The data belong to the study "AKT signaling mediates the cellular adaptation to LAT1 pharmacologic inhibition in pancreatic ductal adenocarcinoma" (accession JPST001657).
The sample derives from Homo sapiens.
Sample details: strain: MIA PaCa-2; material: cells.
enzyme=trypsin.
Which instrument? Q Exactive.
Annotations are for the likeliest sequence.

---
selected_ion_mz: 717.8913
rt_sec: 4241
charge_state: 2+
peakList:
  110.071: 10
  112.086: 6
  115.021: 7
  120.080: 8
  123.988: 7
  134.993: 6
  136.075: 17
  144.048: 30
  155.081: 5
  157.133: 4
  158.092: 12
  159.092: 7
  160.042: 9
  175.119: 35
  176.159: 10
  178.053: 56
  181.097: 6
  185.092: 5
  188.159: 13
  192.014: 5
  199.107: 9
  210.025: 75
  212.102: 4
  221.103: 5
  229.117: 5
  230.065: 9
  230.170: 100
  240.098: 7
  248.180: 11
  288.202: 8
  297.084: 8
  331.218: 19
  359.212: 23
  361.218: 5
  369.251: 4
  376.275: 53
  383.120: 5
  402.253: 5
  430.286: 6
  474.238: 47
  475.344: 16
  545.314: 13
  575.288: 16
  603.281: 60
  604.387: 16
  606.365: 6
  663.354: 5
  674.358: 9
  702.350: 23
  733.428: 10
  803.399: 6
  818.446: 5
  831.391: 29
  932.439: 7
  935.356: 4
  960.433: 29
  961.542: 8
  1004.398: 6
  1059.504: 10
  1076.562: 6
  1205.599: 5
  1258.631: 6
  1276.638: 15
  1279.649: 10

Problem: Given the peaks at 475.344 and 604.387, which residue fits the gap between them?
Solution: Subtraction gives 129.043, which matches the residue mass of glutamate (E) (129.043).

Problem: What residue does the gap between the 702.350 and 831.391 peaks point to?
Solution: Between the peaks lies a gap of 129.041, matching glutamate (E), for which the residue mass is 129.043.

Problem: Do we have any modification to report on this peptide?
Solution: Yes. Reportable: a TMT 6/10/11-plex tag on the N-terminus, deamidation on N2 and a TMT 6/10/11-plex tag on K8.

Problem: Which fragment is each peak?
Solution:
whole tag: 230.170
a1: 331.218
b1: 359.212
y1: 376.275
b2: 474.238
y2: 475.344
a3: 575.288
b3: 603.281
y3: 604.387
a4: 674.358
b4: 702.350
y4: 733.428
a5: 803.399
b5: 831.391
a6: 932.439
b6: 960.433
y6: 961.542
b7: 1059.504
y7: 1076.562

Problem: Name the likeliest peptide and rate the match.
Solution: [TMT6plex]-EN[Deamidated]EVEEVK[TMT6plex] (99%)